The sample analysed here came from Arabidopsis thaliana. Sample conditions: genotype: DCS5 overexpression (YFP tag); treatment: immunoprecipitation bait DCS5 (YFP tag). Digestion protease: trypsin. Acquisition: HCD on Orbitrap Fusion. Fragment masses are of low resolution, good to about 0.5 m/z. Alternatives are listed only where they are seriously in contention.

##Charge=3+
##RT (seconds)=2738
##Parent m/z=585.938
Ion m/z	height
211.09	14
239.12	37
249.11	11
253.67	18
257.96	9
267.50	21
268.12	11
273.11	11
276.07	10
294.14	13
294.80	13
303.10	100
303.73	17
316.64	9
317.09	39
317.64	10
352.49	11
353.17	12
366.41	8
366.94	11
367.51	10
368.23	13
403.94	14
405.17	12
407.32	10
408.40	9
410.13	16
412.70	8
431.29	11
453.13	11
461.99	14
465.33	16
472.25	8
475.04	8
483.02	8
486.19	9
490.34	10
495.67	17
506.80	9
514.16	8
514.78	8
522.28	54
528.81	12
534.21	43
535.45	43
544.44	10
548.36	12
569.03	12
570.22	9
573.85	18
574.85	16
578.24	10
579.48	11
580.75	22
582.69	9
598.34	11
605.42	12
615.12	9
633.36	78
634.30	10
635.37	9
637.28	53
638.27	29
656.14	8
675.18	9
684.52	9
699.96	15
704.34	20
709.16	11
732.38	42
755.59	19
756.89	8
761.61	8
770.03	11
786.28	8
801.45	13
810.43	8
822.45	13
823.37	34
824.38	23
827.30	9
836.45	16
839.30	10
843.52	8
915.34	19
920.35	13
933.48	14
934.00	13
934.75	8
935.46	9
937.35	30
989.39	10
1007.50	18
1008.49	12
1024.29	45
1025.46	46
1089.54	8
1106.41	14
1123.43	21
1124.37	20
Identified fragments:
y2+	276.07
y3+	407.32
y4+	522.28
y5+	637.28
y6+	823.37
y7+	937.35
y8+	1024.29
y9+	1123.43
b2+	211.09
b4++	239.12
b5+	534.21
b6+	633.36
b6++	317.09
b7+	732.38
b7++	366.94
b8++	410.13
b9+	933.48
b8-H2O+	801.45
b6+ isotope	634.30
y5+ isotope	638.27
y6+ isotope	824.38
Likeliest peptide: PIEHGVVSNWDDMEK
Assignment confidence: very strong, 99%
Close rivals: -
Calculated mass: 1754.7934 Da
Bond coverage: 11 of 14
Neutral mass: 1754.792 Da
Residues whose order the peaks leave open: P1-I2, E3-H4, E14-K15